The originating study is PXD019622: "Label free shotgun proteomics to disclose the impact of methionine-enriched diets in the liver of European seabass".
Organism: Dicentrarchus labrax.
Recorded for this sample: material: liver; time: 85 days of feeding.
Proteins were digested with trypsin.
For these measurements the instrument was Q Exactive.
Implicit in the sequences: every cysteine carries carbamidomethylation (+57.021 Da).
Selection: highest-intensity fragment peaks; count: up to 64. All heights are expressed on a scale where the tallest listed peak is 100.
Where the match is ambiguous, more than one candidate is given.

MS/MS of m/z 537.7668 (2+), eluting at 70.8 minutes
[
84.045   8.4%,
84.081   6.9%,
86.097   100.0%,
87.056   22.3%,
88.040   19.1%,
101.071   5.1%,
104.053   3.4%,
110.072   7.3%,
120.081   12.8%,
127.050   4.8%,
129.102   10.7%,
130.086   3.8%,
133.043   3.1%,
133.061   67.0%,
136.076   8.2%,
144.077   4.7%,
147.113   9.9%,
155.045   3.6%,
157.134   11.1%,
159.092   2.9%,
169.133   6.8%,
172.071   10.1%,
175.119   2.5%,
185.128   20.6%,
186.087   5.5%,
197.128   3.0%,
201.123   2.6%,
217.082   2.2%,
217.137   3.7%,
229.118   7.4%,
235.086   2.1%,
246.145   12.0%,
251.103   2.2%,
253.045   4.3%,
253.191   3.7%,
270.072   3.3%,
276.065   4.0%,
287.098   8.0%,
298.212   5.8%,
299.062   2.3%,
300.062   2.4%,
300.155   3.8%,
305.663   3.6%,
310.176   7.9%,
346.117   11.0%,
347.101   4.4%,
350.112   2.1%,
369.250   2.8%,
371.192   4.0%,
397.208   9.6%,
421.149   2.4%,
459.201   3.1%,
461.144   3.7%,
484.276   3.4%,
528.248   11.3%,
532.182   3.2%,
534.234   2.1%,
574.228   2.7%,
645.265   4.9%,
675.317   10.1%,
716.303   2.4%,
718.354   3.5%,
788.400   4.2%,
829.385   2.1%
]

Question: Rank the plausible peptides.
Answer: IAIADCGQLN
Conf.: 99%

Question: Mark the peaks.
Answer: 133.061 (y1); 246.145 (y2); 185.128 (b2); 298.212 (b3); 369.250 (b4); 484.276 (b5); 829.385 (b8); 229.118 (y2-NH3); 574.228 (y5-NH3); 157.134 (a2); 186.087 (internal GQ); 276.065 (internal DC); 300.155 (internal IAD); 346.117 (internal CGQ); 347.101 (internal ADC); 371.192 (internal AIAD); 459.201 (internal CGQL); 461.144 (internal DCGQ); 84.045 (imm Q-NH3); 86.097 (imm L/I); 87.056 (imm N); 88.040 (imm D); 101.071 (imm Q); 133.043 (imm C(cam))

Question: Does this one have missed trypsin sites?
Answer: The peptide contains none.

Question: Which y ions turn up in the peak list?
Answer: y1 and y2.

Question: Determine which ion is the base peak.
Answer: The signal at m/z 86.097 is annotated imm L/I: the immonium ion of leucine or isoleucine.